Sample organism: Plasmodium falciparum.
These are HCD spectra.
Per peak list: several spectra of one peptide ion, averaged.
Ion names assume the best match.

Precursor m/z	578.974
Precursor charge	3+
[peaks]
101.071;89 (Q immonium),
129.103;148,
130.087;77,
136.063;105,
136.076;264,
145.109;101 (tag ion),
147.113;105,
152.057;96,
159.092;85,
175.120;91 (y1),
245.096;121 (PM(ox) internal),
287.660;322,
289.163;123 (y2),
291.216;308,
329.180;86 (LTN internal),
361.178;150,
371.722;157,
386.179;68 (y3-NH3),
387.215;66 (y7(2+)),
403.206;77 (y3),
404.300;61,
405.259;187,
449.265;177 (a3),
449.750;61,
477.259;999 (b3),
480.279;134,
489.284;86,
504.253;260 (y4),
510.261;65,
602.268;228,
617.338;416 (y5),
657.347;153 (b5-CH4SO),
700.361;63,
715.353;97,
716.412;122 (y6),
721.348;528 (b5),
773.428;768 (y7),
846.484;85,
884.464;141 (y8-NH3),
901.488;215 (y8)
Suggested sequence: (itraq4)-QGFPM(ox)IQGVLTNNR - 0.99
PTMs: an iTRAQ 4-plex tag on the N-terminus and oxidation on M5
Formula: C72[13C]3H123N22[15N]O22S
Monoisotopic mass: 1733.9005 Da
Matched intensity: 61%
Bonds covered: 10 of 13